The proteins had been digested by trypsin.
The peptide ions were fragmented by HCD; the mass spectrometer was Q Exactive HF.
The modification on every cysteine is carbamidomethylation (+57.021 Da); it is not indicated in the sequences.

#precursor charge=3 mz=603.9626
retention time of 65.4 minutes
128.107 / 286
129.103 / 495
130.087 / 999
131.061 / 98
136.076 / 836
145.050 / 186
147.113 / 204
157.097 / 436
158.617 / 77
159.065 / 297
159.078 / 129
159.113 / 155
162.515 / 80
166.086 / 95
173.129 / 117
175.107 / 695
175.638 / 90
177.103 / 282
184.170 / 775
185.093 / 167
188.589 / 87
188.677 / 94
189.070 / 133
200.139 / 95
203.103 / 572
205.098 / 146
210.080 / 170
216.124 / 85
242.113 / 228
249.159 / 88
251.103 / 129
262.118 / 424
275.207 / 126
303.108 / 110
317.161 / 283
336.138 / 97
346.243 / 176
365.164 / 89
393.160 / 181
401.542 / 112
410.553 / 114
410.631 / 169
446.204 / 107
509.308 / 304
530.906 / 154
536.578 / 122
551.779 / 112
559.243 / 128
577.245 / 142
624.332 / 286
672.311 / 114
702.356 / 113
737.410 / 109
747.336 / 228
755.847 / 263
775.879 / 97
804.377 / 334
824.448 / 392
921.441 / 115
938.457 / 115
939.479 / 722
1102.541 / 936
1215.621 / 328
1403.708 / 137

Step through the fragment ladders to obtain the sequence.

A neutral mass of 1808.866 Da follows from the precursor at m/z 603.9626 with charge 3+.

For the y series, read from the C-terminus and start from water plus a proton (19.018):
y1 147.113: +128.095 = K
y2 275.207: +128.094 = K
y3 346.243: +71.036 = A
y4 509.308: +163.065 = Y
y5 624.332: +115.024 = D
y6 737.410: +113.078 = L/I
y7 824.448: +87.038 = S
y8 939.479: +115.031 = D
y9 1102.541: +163.062 = Y
y10 1215.621: +113.080 = L/I
Last y ion to whole peptide (MH+): 594.25 = a stretch of undetermined residues

Partial sequence: [594.25]LYDSLDYAKK. L is written for L/I.

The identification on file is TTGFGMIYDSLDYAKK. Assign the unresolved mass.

The gap of 594.25 is TTGFGM, calculated 594.247.
Total: 1808.865 Da calculated, 1808.866 Da from the precursor.

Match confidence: almost certain, 99%
Peak assignments:
  147.11 y_1
  275.21 y_2
  346.24 y_3
  509.31 y_4
  624.33 y_5
  737.41 y_6
  824.45 y_7
  939.48 y_8
  1102.54 y_9
  551.78 y_9++
  1215.62 y_10
  1403.71 y_12
  702.36 y_12++
  775.88 y_13++
  804.38 y_14++
  203.10 b_2
  129.10 y_1-H2O
  130.09 y_1-NH3
  185.09 b_2-H2O
  242.11 b_3-H2O
  446.20 b_5-H2O
  577.25 b_6-H2O
  175.11 a_2
  159.08 int(TG)
  177.10 int(GF-CO)
  189.07 int(GM)
  200.14 int(AK)
  205.10 int(GF)
  262.12 int(GFG)
  336.14 int(FGM)
  393.16 int(GFGM)
  136.08 Imm-Y